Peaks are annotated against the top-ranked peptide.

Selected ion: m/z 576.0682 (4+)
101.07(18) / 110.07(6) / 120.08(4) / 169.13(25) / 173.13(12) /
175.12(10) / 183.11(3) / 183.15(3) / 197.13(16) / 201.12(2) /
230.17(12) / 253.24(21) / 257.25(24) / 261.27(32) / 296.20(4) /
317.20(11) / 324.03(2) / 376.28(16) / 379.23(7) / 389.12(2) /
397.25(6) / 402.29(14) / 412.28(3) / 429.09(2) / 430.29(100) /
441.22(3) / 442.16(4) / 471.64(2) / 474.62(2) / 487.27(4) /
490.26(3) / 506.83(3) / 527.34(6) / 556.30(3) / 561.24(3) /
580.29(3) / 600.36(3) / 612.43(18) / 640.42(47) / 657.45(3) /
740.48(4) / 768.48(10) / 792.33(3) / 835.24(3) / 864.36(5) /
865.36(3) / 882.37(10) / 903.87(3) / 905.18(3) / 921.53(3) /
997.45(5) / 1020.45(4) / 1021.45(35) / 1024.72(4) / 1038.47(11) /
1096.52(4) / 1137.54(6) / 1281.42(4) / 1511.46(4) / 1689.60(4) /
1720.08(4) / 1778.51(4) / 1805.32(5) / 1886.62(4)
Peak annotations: 101.07: immonium Q | 110.07: immonium H | 169.13: internal PV-CO | 173.13: internal VT-CO | 175.12: y1 | 183.11: internal VT-H2O | 197.13: internal PV | 201.12: internal VT | 230.17: tag ion | 296.20: internal PVV | 317.20: b1 | 397.25: internal PVVT | 402.29: a2 | 412.28: b2-H2O | 430.29: b2 | 441.22: y3 | 442.16: internal PGGDD | 527.34: b3 | 580.29: y4-NH3 | 612.43: a4 | 640.42: b4 | 740.48: a5 | 768.48: b5 | 1020.45: y9-H2O | 1021.45: y9-NH3 | 1038.47: y9 | 1137.54: y10
Leading candidate: (tmt)-SIPIQPVVTVPGGDDRHER
Confidence: 0.99
PTMs: a TMT 6/10/11-plex tag on the N-terminus; Precursor error: -0.1 ppm; Explained intensity: 64%; Backbone bonds with an ion: 9 of 18; Protein's organism: Mytilus galloprovincialis; Measured neutral mass: 2300.244 Da; Order not shown by the fragments: P6-T9, P11-R16, H17-E18

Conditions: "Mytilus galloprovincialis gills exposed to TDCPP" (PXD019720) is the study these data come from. This one is from Mytilus galloprovincialis. Sample conditions: run type: fraction series; material: gills; mixed conditions: control, solvent control (acetone) and TDCPP 10 µg/L at 7 and 28 days; extract: high pH reversed-phase peptide fraction; fraction: fraction 4. The digest was prepared with trypsin. Analysis was carried out on LTQ Orbitrap Elite.